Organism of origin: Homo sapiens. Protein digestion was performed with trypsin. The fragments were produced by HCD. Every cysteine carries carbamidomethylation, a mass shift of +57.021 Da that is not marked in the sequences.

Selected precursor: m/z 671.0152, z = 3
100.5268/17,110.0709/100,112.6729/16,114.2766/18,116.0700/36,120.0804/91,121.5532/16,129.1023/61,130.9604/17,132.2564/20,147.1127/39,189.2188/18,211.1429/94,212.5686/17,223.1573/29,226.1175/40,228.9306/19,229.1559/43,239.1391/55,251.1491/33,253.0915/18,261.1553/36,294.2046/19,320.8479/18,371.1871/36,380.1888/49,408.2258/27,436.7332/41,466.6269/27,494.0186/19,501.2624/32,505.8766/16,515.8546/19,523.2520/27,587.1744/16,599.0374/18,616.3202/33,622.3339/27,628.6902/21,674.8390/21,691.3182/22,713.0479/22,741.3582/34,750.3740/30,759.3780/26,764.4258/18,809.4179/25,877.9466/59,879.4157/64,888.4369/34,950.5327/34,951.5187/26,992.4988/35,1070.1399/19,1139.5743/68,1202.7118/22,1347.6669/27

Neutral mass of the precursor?
By the relation M = (m/z − 1.00728) × 3, M is 2010.024 Da.

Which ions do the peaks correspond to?
- 147.1127: y1 +K
- 261.1553: y2 +N
- 408.2258: y3 +F
- 523.2520: y4 +D
- 750.3740: y6 +NI
- 879.4157: y7 +E
- 992.4988: y8 +I
- 1139.5743: y9 +F
- 809.4179: y13++
- 877.9466: y14++ +H
- 759.3780: b6
- 380.1888: b6++
- 436.7332: b7++ +L
- 129.1023: y1-H2O
- 239.1391: b2-H2O
- 741.3582: b6-H2O
- 371.1871: b6-H2O++
- 501.2624: b8-H2O++
- 622.3339: b10-H2O++
- 116.0700: a1
- 229.1559: a2
- 223.1573: internal IH-CO
- 251.1491: internal IH
- 253.0915: internal HD
- 110.0709: H immonium
- 120.0804: F immonium

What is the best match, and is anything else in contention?
- [Acetyl]-TIHDLHLFIENIDFNK 0.99